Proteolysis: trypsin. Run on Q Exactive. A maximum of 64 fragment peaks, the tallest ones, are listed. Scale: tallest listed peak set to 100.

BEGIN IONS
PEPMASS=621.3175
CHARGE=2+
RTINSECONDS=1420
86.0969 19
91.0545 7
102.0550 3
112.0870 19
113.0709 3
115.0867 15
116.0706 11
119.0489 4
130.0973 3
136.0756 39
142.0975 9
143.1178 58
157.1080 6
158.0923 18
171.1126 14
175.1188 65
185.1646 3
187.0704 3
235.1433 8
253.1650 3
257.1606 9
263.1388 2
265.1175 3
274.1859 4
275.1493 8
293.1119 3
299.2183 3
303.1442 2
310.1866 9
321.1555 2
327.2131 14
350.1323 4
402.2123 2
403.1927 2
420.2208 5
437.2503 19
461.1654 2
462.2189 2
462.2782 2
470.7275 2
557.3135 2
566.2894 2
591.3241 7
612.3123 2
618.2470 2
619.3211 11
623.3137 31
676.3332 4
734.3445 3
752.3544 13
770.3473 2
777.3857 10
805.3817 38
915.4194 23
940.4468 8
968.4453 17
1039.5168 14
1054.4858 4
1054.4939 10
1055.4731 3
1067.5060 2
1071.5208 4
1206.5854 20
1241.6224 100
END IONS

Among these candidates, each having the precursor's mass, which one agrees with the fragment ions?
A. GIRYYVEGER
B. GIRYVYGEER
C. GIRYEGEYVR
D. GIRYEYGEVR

Candidate C: GIRYEGEYVR. Matched b and y ions per candidate: 7 for A, 7 for B, 16 for C and 11 for D.

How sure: confident, 99%
Explained peaks: y1+ (175.1188), y2+ (274.1859), y3+ (437.2503), y4+ (566.2894), y5+ (623.3137), y6+ (752.3544), y7+ (915.4194), y8+ (1071.5208), b2+ (171.1126), b3+ (327.2131), b5+ (619.3211), b6+ (676.3332), b7+ (805.3817), b7++ (403.1927), b8+ (968.4453), b9+ (1067.5060), y1-H2O+ (157.1080), y1-NH3+ (158.0923), y2-NH3+ (257.1606), y3-NH3+ (420.2208), y6-H2O+ (734.3445), y8-NH3+ (1054.4939), b3-NH3+ (310.1866), a2+ (143.1178), a3+ (299.2183), a5+ (591.3241), a7+ (777.3857), a8+ (940.4468), a9+ (1039.5168), parent-H2O++ (612.3123), parent+ (1241.6224), int. EG (187.0704), int. YV-CO (235.1433), int. YV (263.1388), int. YE-CO (265.1175), int. YE (293.1119), int. YEG (350.1323), imm L/I (86.0969), imm E (102.0550), imm R-NH3 (112.0870), imm Y (136.0756)